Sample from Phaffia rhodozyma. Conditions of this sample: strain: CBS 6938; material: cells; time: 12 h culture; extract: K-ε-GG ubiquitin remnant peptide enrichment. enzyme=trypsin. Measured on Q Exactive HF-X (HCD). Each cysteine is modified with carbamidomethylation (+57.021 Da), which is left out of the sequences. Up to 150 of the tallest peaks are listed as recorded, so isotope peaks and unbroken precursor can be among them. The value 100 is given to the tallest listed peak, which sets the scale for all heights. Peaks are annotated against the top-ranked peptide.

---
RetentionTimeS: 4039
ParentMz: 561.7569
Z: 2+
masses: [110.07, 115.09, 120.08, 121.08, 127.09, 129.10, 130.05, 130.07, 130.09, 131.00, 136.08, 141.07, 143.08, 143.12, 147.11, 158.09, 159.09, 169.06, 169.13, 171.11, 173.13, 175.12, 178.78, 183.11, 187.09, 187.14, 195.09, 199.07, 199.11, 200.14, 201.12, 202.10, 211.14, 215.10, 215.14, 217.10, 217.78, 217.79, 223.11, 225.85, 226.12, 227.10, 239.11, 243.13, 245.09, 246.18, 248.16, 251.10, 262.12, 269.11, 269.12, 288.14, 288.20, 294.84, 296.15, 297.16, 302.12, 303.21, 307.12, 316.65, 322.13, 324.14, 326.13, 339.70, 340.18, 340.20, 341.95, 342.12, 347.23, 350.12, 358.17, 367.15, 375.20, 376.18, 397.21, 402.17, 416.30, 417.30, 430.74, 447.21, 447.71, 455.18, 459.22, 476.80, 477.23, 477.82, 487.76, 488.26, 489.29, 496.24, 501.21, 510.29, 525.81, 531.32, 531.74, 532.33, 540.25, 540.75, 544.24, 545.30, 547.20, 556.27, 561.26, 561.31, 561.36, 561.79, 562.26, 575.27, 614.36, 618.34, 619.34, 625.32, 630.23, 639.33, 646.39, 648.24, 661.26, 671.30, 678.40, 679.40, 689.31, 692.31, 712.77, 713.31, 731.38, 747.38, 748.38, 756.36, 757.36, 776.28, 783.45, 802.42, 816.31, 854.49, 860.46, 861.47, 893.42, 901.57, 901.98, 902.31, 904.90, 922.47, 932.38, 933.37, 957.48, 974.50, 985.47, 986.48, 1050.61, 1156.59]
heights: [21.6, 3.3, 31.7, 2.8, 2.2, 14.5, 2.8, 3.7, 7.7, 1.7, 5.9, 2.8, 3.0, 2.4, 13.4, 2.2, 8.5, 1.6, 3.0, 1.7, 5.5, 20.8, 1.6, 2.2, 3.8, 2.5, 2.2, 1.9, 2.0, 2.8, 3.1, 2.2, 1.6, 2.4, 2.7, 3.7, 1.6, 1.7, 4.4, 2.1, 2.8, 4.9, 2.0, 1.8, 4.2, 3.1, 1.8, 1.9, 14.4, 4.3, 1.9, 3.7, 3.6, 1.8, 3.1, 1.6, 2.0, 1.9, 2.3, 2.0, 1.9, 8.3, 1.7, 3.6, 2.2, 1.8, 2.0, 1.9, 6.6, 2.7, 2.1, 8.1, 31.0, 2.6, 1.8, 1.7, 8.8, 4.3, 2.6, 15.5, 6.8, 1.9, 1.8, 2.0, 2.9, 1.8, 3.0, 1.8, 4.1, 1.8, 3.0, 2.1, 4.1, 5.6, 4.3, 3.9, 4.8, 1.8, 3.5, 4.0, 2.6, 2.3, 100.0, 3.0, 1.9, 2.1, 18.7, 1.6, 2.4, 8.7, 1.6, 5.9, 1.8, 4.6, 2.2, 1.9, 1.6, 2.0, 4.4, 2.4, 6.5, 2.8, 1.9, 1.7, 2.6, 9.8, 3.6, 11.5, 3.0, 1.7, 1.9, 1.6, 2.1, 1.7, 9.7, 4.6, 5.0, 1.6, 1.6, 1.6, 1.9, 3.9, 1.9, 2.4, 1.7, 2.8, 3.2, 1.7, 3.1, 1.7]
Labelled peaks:
H immonium	110.07
y1-H2O	129.10
y1-NH3	130.09
Y immonium	136.08
y1	147.11
W immonium	159.09
a1	202.10
y2	246.18
b4-H2O²⁺	322.13
y3	347.23
b2	367.15
y7²⁺	447.21
y7²⁺ isotope	447.71
internal HMYD	547.20
y5	625.32
b4	661.26
y6	756.36
y6 isotope	757.36
b5	776.28
y7	893.42
Suggested sequence: (carb)-WHMYDTVK (probable)
Formula: C51H71N13O14S | Monoisotopic mass: 1121.4964 Da | Precursor mass error: +2.5 ppm | Share of listed intensity explained: 20% | From protein: Succinate dehydrogenase [ubiquinone] flavoprotein subunit, mitochondrial (A0A0F7SV99) | Position in protein: 111-118 | Organism: Phaffia rhodozyma | Measured neutral mass: 1121.499 Da | Order not fixed by the main ion series: none